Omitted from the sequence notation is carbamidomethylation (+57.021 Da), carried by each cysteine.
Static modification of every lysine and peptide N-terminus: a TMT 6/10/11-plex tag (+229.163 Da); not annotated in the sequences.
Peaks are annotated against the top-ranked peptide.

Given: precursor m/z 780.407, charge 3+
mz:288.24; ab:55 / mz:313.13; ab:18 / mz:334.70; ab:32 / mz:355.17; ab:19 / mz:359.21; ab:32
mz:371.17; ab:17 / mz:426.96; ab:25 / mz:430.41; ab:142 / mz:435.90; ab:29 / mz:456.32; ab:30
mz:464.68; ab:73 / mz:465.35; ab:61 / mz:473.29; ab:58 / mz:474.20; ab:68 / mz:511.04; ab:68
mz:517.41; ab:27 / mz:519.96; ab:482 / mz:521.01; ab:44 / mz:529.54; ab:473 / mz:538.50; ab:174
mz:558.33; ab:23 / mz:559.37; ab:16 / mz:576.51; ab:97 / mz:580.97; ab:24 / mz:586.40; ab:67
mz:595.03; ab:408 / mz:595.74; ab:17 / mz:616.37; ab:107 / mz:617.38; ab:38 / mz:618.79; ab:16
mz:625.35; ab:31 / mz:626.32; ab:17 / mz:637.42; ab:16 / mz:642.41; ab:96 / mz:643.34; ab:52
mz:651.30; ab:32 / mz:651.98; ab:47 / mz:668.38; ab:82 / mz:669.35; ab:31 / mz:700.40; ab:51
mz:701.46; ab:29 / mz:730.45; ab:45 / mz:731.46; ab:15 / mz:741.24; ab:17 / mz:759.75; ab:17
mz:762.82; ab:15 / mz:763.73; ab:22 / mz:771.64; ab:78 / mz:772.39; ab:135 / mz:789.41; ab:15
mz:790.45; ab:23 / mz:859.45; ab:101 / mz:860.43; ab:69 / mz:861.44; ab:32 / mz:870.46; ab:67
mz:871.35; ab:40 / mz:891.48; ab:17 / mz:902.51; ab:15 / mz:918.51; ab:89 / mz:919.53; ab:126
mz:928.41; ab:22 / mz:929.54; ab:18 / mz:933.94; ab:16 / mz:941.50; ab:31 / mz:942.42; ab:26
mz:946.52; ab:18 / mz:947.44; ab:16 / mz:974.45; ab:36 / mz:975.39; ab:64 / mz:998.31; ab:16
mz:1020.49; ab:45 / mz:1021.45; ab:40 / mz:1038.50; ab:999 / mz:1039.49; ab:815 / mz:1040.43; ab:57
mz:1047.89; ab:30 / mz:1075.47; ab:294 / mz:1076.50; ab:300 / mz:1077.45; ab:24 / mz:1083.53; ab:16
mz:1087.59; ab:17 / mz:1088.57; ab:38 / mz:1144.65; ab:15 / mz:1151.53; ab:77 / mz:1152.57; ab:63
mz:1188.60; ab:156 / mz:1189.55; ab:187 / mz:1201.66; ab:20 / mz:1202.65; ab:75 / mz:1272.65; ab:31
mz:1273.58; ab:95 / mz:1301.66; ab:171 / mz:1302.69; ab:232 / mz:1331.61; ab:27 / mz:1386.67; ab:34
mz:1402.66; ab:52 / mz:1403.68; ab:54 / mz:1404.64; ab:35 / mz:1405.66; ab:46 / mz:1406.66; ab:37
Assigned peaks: [(474.20, "y4"), (668.38, "y6 +GH"), (870.46, "y8 +SN[Deamidated]"), (941.50, "y9 +A"), (1038.50, "y10 +P"), (519.96, "y10^2"), (1151.53, "y11 +I"), (576.51, "y11^2"), (517.41, "b3 +SSL"), (616.37, "b4 +V"), (730.45, "b5 +N"), (859.45, "b6 +E"), (430.41, "b6^2"), (946.52, "b7 +S"), (1075.47, "b8 +E"), (538.50, "b8^2"), (1188.60, "b9 +I"), (595.03, "b9^2"), (1301.66, "b10 +I"), (456.32, "y4-H2O"), (1020.49, "y10-H2O"), (642.41, "b10-H2O^2"), (918.51, "a7"), (617.38, "b4+i"), (669.35, "y6+i"), (731.46, "b5+i"), (860.43, "b6+i"), (871.35, "y8+i"), (1039.49, "y10+i"), (1152.57, "y11+i")]
Best hit: SSLVNESEIIPASN[Deamidated]GHEVAR
Estimated probability: 0.95
Next best: n/a
Mods: deamidation on N14; Chemical formula: C96[13C]4H164N27[15N]O36; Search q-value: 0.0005; Source protein: Lymphoid enhancer-binding factor 1 (LEF1, Q9UJU2); Position in protein: 55-74; Organism: Homo sapiens; Stretches of unproven order: S1-L3, S13-N14, G15-H16, E17-R20

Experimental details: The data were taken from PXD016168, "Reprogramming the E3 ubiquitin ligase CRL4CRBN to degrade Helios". Organism of origin: Homo sapiens. Recorded for this sample: run type: fraction series; strain: Jurkat; material: cells; health: T-cell acute lymphoblastic leukemia cell line; time: 4 hours; tmt channels: vehicle (DMSO) x3, ALV1 1 µM, ALV2 1 µM; fraction: 7. The proteins had been digested by trypsin. Acquisition: CID on Orbitrap Fusion Lumos. Low-resolution MS/MS; allow 0.5 m/z on fragment masses.